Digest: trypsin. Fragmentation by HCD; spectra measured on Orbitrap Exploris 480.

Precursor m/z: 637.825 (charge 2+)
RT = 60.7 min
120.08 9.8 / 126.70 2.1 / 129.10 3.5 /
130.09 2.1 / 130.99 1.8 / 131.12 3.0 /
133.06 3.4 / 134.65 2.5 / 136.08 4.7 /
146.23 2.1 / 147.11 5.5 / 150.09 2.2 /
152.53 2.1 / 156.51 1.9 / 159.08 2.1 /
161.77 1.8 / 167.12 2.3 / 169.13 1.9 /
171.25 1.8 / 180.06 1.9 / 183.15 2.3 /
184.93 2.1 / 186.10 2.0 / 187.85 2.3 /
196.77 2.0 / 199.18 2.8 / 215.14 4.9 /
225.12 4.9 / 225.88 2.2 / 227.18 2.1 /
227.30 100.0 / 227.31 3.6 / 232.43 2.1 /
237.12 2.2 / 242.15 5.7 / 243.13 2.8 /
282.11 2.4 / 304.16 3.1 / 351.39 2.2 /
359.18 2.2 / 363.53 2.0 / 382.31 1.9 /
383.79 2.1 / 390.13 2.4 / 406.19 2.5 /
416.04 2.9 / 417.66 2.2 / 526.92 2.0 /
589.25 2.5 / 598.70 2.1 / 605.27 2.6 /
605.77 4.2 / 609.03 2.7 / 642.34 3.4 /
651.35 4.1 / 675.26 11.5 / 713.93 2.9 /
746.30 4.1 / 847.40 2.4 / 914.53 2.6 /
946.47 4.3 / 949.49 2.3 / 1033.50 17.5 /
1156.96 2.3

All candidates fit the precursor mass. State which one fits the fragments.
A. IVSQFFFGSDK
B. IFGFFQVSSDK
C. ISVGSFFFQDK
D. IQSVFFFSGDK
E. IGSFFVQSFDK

Candidate D.

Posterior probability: 99%
Peaks accounted for: 147.11 = y1; 406.19 = y4; 847.40 = y7; 946.47 = y8; 1033.50 = y9; 242.15 = b2; 129.10 = y1-H2O; 130.09 = y1-NH3; 225.12 = b2-NH3; 120.08 = immonium F